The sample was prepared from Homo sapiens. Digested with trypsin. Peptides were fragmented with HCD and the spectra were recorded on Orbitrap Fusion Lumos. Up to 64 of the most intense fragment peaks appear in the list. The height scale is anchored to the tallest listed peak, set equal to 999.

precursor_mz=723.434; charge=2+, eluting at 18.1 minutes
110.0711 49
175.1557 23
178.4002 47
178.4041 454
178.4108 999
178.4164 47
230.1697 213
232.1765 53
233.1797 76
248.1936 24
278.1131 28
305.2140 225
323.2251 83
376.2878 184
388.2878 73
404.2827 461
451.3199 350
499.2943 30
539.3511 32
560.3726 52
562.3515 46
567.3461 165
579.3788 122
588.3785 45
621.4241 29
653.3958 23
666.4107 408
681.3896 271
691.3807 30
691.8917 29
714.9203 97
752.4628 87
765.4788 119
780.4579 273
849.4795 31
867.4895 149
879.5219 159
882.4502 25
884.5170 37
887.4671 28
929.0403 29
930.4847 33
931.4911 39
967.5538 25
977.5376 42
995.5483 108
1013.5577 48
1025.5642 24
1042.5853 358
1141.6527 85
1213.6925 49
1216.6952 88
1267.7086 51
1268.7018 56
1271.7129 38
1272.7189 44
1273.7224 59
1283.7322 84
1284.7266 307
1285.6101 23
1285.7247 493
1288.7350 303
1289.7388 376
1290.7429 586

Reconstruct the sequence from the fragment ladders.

From precursor m/z 723.434 and charge 2+, the neutral mass comes to 1444.853 Da.

y series, reading in from the C-terminus, initial value water plus a proton (19.018):
y1 451.3199: +432.3021 = K(+304.21)
y2 579.3788: +128.0589 = Q
y3 666.4107: +87.0319 = S
y4 765.4788: +99.0681 = V
y5 879.5219: +114.0431 = N
y6 1042.5853: +163.0634 = Y
Subtracting the last y ion from MH+: 403.28 = V with the terminal +304.21

b ions, from the N-terminus, starting at a proton (1.007):
b1 404.2827: +403.2754 = V with the terminal +304.21
b2 567.3461: +163.0634 = Y
b3 681.3896: +114.0435 = N
b4 780.4579: +99.0683 = V
b5 867.4895: +87.0316 = S
b6 995.5483: +128.0588 = Q
Mass difference, last b ion to MH+ minus H2O: 432.30 = K(+304.21)

Match: [TMTpro]-VYNVSQK[TMTpro], calculated mass 1444.854 Da.

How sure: secure
Annotated peaks: 305.21 (cleaved tag), 376.29 (a1), 404.28 (b1), 451.32 (y1), 539.35 (a2), 562.35 (y2-NH3), 567.35 (b2), 579.38 (y2), 653.40 (a3), 666.41 (y3), 681.39 (b3), 714.92 (parent-NH3²⁺), 752.46 (a4), 765.48 (y4), 780.46 (b4), 849.48 (b5-H2O), 867.49 (b5), 879.52 (y5), 967.55 (a6), 977.54 (b6-H2O), 995.55 (b6), 1025.56 (y6-NH3), 1042.59 (y6)